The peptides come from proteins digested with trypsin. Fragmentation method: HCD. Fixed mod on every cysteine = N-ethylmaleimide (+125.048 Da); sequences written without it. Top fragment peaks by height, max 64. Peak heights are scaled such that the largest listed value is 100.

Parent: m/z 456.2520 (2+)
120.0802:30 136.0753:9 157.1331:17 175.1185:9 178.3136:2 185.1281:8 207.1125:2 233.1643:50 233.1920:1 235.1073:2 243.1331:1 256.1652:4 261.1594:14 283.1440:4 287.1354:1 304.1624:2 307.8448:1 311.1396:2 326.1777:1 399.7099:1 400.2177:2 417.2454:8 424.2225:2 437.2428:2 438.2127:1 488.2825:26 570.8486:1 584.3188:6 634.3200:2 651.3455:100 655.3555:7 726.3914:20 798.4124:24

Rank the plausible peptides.
LFYALER, 99%

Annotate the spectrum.
175.1185: y1, 304.1624: y2, 417.2454: y3, 488.2825: y4, 651.3455: y5, 326.1777: y5^2+, 798.4124: y6, 399.7099: y6^2+, 261.1594: b2, 424.2225: b3, 287.1354: y2-NH3, 400.2177: y3-NH3, 634.3200: y5-NH3, 233.1643: a2, 157.1331: int. AL-CO, 185.1281: int. AL, 207.1125: int. YA-CO, 235.1073: int. YA, 243.1331: int. LE, 283.1440: int. FY-CO, 311.1396: int. FY, 120.0802: immonium F, 136.0753: immonium Y

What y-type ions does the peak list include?
y1, y2, y3, y4, y5 and y6.

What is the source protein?
RHTO0S02e15830g1_1 (RHTO0S_02e15830g, A0A061AS39, Rhodotorula toruloides), residues 57 to 63 (other genes whose proteins hold it: 2).

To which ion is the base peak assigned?
The peak at m/z 651.3455 is assigned to y5, which represents the last 5 residues (YALER), charge 1+.

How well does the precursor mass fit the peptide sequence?
The theoretical m/z is 456.2529, which gives an error of -2.0 ppm.